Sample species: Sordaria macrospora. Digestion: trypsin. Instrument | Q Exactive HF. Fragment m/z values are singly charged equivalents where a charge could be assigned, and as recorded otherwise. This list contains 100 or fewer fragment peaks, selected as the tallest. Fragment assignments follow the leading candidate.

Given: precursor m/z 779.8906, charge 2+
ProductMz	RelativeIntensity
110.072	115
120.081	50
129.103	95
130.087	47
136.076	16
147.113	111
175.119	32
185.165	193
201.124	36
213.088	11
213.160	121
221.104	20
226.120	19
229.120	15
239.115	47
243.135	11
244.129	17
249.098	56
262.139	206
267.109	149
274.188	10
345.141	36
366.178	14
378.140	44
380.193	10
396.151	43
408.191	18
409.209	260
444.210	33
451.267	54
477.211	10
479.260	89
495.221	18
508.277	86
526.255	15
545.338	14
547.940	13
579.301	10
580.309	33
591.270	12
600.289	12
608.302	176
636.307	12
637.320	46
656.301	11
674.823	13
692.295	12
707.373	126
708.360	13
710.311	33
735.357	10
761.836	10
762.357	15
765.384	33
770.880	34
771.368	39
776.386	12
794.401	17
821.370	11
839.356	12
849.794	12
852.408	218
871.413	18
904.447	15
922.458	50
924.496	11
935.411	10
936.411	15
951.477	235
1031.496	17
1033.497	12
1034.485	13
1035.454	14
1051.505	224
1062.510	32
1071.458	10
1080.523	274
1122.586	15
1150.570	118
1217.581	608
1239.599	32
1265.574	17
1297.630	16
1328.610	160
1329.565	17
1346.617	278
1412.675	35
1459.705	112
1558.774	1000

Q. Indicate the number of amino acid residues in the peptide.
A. It contains 13 residues.

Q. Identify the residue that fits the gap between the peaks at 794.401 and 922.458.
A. The distance between the peaks is 128.057, which fits the residue mass of glutamine (Q), 128.059.

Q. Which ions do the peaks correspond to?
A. 147.113 [y1], 262.139 [y2], 409.209 [y3], 508.277 [y4], 637.320 [y5], 765.384 [y6], 852.408 [y7], 951.477 [y8], 1080.523 [y9], 1217.581 [y10], 1346.617 [y11], 1459.705 [y12], 213.160 [b2], 479.260 [b4], 608.302 [b5], 707.373 [b6], 794.401 [b7], 922.458 [b8], 1051.505 [b9], 526.255 [b9++], 1150.570 [b10], 1297.630 [b11], 1412.675 [b12], 129.103 [y1-H2O], 130.087 [y1-NH3], 244.129 [y2-H2O], 1062.510 [y9-H2O], 600.289 [y10-H2O++], 1328.610 [y11-H2O], 776.386 [b7-H2O], 904.447 [b8-H2O], 1033.497 [b9-H2O], 1034.485 [b9-NH3], 185.165 [a2], 451.267 [a4], 580.309 [a5], 770.880 [precursor-H2O++], 771.368 [precursor-NH3++], 1558.774 [precursor], 201.124 [int(EV-CO)], 229.120 [int(EV)], 239.115 [int(EH-CO)], 243.135 [int(LE)], 249.098 [int(EH-H2O)], 267.109 [int(EH)], 345.141 [int(SQE)], 366.178 [int(HEV)], 378.140 [int(EHE-H2O)], 380.193 [int(LEH)], 396.151 [int(EHE)], 444.210 [int(EVSQ)], 495.221 [int(EHEV)], 110.072 [H immonium], 120.081 [F immonium]

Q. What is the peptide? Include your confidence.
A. VLEHEVSQEVFDK, probability 0.99

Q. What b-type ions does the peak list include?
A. b2, b4, b5, b6, b7, b8, b9, b10, b11 and b12.

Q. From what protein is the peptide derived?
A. CAAX prenyl protease (SMACR_03088, A0A8S8ZBQ4), residues 53 to 65.

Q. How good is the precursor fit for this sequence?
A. The error is -0.5 ppm, given a calculated m/z of 779.8910.